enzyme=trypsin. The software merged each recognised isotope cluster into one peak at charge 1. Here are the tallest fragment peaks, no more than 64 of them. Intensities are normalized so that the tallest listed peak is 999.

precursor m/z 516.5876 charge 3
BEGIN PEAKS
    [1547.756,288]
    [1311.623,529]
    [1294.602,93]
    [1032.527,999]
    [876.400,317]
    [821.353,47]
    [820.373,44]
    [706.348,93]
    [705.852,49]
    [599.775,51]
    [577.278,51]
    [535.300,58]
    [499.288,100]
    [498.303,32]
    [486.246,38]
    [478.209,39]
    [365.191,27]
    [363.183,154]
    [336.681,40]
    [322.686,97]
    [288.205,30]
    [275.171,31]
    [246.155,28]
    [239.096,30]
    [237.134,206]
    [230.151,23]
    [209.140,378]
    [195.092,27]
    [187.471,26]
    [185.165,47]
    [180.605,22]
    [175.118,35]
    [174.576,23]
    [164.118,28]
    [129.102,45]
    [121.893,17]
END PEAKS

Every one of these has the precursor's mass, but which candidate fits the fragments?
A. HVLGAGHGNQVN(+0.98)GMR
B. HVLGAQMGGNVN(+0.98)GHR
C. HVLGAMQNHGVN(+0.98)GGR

A, which is HVLGAGHGNQVN(+0.98)GMR. Tally of matched b and y ions: 13 for A, 5 for B and 5 for C.

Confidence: 99%
Labelled peaks:
1311.623,y13
209.140,a2
876.400,y8
1547.756,precursor
237.134,b2
363.183,y3
1294.602,y13-NH3
535.300,b6
577.278,y5
599.775,y12^2
705.852,y14^2
336.681,b7^2
478.209,y4
486.246,b10^2
175.118,y1
365.191,b8^2